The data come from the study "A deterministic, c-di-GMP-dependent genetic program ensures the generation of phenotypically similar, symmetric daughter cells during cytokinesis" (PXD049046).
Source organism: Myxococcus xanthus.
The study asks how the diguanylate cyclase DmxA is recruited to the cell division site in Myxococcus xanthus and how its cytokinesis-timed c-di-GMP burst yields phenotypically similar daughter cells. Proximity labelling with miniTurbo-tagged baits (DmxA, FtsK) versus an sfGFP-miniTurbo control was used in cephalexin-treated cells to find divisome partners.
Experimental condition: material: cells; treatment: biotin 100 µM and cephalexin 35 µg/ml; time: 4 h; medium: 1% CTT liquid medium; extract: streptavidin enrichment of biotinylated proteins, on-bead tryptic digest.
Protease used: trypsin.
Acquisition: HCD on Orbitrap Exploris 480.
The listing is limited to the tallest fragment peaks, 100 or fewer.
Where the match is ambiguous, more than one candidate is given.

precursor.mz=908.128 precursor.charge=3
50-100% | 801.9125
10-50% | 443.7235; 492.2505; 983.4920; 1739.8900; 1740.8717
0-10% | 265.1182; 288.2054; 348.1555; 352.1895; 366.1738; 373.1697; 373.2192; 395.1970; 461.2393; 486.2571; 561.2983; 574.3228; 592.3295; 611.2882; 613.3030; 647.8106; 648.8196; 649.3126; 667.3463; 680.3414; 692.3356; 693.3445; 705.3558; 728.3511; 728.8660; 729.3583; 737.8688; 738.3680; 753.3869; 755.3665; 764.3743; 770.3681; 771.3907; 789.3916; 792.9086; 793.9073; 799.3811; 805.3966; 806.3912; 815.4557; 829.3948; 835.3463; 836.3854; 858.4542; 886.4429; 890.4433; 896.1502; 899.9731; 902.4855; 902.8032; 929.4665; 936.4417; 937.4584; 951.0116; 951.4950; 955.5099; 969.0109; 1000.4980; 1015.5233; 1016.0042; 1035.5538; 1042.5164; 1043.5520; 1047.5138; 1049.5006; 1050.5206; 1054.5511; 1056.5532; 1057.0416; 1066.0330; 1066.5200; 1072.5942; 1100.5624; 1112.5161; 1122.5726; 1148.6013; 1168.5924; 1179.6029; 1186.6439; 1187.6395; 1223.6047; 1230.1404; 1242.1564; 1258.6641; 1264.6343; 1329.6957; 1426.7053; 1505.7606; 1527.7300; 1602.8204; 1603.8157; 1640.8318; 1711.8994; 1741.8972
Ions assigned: y3 373.2192; y6 692.3356; y7 789.3916; y7^2 395.1970; y8 886.4429; y8^2 443.7235; y9 983.4920; y9^2 492.2505; y19^2 1066.0330; y20^2 1122.5726; b2 265.1182; b5 592.3295; b13 1527.7300; b13^2 764.3743; b14 1640.8318; b15 1739.8900; b3-H2O 348.1555; b4-H2O 461.2393; b5-H2O 574.3228; b13-H2O^2 755.3665; a15 1711.8994
Best match: TYTLLTGYVRDEDLVPPPGFDPTR - highly likely
Modified residues: none; Cleavages seen: 10 of 23; From protein: Polyketide synthase type I (MXAN_3462, Q1D6R4); Location: 595-618; Residues whose order the peaks leave open: T1-Y2, T3-L4, T6-D13, G19-D21, P22-R24